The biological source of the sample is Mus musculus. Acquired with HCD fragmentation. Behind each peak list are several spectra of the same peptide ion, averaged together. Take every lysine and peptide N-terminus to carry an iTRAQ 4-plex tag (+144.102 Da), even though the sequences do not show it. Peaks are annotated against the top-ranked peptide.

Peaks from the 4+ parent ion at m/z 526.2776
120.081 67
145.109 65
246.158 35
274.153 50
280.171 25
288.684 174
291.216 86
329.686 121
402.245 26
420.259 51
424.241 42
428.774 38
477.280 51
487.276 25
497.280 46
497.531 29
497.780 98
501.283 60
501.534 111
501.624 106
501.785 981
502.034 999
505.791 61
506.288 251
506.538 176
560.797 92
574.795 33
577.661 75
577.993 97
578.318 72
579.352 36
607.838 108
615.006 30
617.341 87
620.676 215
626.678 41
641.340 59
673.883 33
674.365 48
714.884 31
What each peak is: {"291.216": "y(1)", "420.259": "y(2)", "288.684": "y(3)^2+", "424.241": "y(6)^2+", "497.780": "y(7)^2+", "274.153": "b(1)", "329.686": "b(4)^2+", "402.245": "y(2)-H2O", "280.171": "y(3)-NH3^2+", "674.365": "y(4)-NH3", "560.797": "y(9)-H3PO4^2+", "617.341": "y(10)-H3PO4^2+", "673.883": "y(11)-H3PO4^2+", "641.340": "b(4)-NH3", "477.280": "b(7)-H3PO4^2+", "505.791": "b(8)-H3PO4^2+", "607.838": "b(10)-H3PO4^2+", "714.884": "b(12)-H3PO4^2+", "246.158": "a(1)", "501.785": "p-H3PO4^4+", "120.081": "Imm-F", "145.109": "tag ion", "502.034": "p-H3PO4^4+ M+1"}
Proposed peptides: {"ELDRLLS(ph)GFGVDREK": "99%"}
Mods: phosphorylation on S7 | Theoretical neutral mass: 2101.0813 Da | Share of listed intensity explained: 70% | Protein match: Tensin-1 (Tns1, E9Q0S6) | Residues: 610-624 | Order not fixed by the main ion series: L2-R4, L5-G8, G10-D12